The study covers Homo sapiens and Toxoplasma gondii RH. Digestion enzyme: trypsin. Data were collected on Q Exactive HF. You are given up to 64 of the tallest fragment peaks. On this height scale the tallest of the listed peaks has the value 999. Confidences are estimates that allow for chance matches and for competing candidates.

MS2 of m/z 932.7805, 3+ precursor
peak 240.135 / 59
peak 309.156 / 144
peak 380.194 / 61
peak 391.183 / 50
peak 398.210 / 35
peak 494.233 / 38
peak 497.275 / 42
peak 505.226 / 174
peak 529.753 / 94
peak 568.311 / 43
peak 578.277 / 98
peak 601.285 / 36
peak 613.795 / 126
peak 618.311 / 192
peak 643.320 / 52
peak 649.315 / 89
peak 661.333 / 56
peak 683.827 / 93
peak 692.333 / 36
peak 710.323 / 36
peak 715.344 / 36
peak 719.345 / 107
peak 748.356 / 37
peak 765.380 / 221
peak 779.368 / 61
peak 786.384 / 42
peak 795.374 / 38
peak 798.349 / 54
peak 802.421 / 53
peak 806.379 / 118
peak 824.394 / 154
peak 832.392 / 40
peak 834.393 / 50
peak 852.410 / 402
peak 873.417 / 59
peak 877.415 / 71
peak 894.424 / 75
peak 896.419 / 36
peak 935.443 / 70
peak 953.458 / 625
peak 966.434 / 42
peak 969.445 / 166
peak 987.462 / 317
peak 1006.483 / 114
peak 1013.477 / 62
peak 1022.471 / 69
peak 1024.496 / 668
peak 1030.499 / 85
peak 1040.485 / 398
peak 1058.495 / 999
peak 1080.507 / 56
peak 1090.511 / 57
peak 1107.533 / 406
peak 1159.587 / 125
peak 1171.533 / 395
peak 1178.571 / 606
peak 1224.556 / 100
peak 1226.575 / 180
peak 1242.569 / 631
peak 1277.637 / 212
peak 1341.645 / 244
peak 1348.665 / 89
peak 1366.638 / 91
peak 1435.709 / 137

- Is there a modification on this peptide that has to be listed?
  Yes, the peptide is modified: oxidation on M18.

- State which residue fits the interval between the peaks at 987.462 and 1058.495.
  It works out to 71.033, which fits alanine (A) (residue mass 71.037).

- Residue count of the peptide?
  Length: 27 residues.

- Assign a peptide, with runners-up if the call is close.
  FLGQGSAYYAPAASAVAM[Oxidation]ATSFLNDEK
Posterior probability: 99%

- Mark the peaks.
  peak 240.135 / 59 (internal APA)
peak 309.156 / 144 (?)
peak 380.194 / 61 (?)
peak 391.183 / 50 (y3)
peak 398.210 / 35 (?)
peak 494.233 / 38 (?)
peak 497.275 / 42 (internal PAASAV)
peak 505.226 / 174 (y4)
peak 529.753 / 94 (?)
peak 568.311 / 43 (?)
peak 578.277 / 98 (?)
peak 601.285 / 36 (y5-NH3)
peak 613.795 / 126 (?)
peak 618.311 / 192 (y5)
peak 643.320 / 52 (b7-H2O)
peak 649.315 / 89 (?)
peak 661.333 / 56 (b7)
peak 683.827 / 93 (?)
peak 692.333 / 36 (?)
peak 710.323 / 36 (?)
peak 715.344 / 36 (?)
peak 719.345 / 107 (?)
peak 748.356 / 37 (y6-NH3)
peak 765.380 / 221 (y6)
peak 779.368 / 61 (?)
peak 786.384 / 42 (?)
peak 795.374 / 38 (?)
peak 798.349 / 54 (?)
peak 802.421 / 53 (?)
peak 806.379 / 118 (b8-H2O)
peak 824.394 / 154 (b8)
peak 832.392 / 40 (?)
peak 834.393 / 50 (y7-H2O)
peak 852.410 / 402 (y7)
peak 873.417 / 59 (?)
peak 877.415 / 71 (?)
peak 894.424 / 75 (?)
peak 896.419 / 36 (?)
peak 935.443 / 70 (y8-H2O)
peak 953.458 / 625 (y8)
peak 966.434 / 42 (?)
peak 969.445 / 166 (b9-H2O)
peak 987.462 / 317 (b9)
peak 1006.483 / 114 (y9-H2O)
peak 1013.477 / 62 (?)
peak 1022.471 / 69 (?)
peak 1024.496 / 668 (y9)
peak 1030.499 / 85 (a10)
peak 1040.485 / 398 (b10-H2O)
peak 1058.495 / 999 (b10)
peak 1080.507 / 56 (?)
peak 1090.511 / 57 (?)
peak 1107.533 / 406 (y10-CH4SO)
peak 1159.587 / 125 (?)
peak 1171.533 / 395 (y10)
peak 1178.571 / 606 (y11-CH4SO)
peak 1224.556 / 100 (y11-H2O)
peak 1226.575 / 180 (b12)
peak 1242.569 / 631 (y11)
peak 1277.637 / 212 (y12-CH4SO)
peak 1341.645 / 244 (y12)
peak 1348.665 / 89 (?)
peak 1366.638 / 91 (b14-H2O)
peak 1435.709 / 137 (y14-CH4SO)

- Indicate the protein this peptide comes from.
  L-lactate dehydrogenase (BN1205_023290, A0A0F7UY31, Toxoplasma gondii), residues 237 to 263.

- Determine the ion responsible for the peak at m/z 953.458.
  m/z: 953.458 | Ion: y8 | Description: the last 8 residues (TSFLNDEK), charge 1+

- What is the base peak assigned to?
  The peak at m/z 1058.495 is assigned to b10, which represents the first 10 residues (FLGQGSAYYA), charge 1+.